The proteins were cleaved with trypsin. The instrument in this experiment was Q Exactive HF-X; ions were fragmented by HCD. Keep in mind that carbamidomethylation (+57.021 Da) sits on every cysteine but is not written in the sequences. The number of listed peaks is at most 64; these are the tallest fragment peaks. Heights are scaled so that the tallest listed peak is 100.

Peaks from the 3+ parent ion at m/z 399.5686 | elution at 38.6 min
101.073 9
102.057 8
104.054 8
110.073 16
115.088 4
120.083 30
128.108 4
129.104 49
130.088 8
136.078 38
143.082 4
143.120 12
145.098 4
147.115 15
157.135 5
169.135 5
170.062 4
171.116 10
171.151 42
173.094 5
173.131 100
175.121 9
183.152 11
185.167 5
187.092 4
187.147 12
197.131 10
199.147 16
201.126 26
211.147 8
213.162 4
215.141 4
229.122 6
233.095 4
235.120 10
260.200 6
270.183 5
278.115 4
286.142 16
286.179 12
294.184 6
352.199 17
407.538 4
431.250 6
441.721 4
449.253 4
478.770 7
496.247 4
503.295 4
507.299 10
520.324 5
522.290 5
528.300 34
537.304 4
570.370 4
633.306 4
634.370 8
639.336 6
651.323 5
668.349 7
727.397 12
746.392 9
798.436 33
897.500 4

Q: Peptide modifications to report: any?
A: Negative.

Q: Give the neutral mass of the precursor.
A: Take the m/z, subtract 1.00728, multiply what remains by 3, and you get 1195.684 Da.

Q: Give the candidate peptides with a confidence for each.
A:
  SIVVAAQPHFK	very high, 99%

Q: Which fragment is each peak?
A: 101.073 is Imm-Q, 110.073 is Imm-H, 120.083 is Imm-F, 129.104 is y1-H2O, 130.088 is y1-NH3, 147.115 is y1, 173.131 is a2, 201.126 is b2, 270.183 is int VVA, 294.184 is y2, 431.250 is y3, 449.253 is y8 2+, 528.300 is y4, 639.336 is y5-NH3, 727.397 is y6, 798.436 is y7, 897.500 is y8